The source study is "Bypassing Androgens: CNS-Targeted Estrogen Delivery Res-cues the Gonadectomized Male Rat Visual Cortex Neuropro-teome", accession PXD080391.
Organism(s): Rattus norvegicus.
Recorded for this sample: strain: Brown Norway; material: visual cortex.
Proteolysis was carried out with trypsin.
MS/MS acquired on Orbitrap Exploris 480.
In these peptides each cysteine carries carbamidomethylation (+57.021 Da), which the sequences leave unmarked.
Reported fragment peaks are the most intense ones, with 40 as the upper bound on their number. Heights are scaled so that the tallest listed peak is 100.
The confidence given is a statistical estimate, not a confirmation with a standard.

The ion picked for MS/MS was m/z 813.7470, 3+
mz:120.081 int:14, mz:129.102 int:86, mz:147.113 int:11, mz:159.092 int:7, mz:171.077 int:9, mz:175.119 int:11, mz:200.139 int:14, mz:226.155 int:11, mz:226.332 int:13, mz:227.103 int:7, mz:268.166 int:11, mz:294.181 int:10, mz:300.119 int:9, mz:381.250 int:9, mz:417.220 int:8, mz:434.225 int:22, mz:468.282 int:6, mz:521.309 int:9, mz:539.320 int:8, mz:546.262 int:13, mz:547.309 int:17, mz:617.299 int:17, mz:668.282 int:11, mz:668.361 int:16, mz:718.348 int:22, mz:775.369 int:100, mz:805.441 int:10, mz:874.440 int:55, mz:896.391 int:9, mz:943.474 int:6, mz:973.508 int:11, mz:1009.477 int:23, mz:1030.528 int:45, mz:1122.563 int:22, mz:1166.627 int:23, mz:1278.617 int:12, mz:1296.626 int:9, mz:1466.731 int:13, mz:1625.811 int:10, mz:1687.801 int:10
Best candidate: STEPCAHLLISSIGVVGTAEQNR
Probability correct: 99%
Modified residues: only the fixed ones | Matched intensity: 54% | Backbone bonds with an ion: 13 of 22 | From protein: D-dopachrome decarboxylase (Ddt, P80254) | Location: 53-75 | Organism: Rattus norvegicus | Stretches of unproven order: S1-L8, Q21-N22
Assigned peaks: 171.077 b2-H2O; 175.119 y1; 227.103 internal EP; 300.119 b3-H2O; 417.220 y3; 546.262 y4; 617.299 y5; 718.348 y6; 775.369 y7; 874.440 y8; 896.391 b8; 973.508 y9; 1009.477 b9; 1030.528 y10; 1122.563 b10; 1278.617 b12-H2O; 1296.626 b12; 1466.731 b14